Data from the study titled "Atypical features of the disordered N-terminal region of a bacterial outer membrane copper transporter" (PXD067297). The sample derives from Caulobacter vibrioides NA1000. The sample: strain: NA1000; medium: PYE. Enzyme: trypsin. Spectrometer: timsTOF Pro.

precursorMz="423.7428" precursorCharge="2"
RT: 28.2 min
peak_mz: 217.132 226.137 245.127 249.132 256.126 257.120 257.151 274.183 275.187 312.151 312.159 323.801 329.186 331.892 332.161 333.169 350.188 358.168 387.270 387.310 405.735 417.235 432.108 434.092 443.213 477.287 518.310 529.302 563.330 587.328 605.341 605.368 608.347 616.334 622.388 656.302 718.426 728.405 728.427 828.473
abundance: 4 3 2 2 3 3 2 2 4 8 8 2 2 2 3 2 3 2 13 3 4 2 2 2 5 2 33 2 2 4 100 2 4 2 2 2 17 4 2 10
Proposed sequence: QLSMIVR 99%
Explained intensity: 66%
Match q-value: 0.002
Source protein: UrcA family protein (CCNA_03896, A0A0H3IA78)
Protein positions: 75-81
Protein's organism: Caulobacter vibrioides
Measured neutral mass: 845.471 Da
Peak labels: 274.183 is y2; 387.270 is y3; 518.310 is y4; 605.341 is y5; 718.426 is y6; 587.328 is y5-H2O; 312.151 is b3-NH3; 332.161 is internal LSM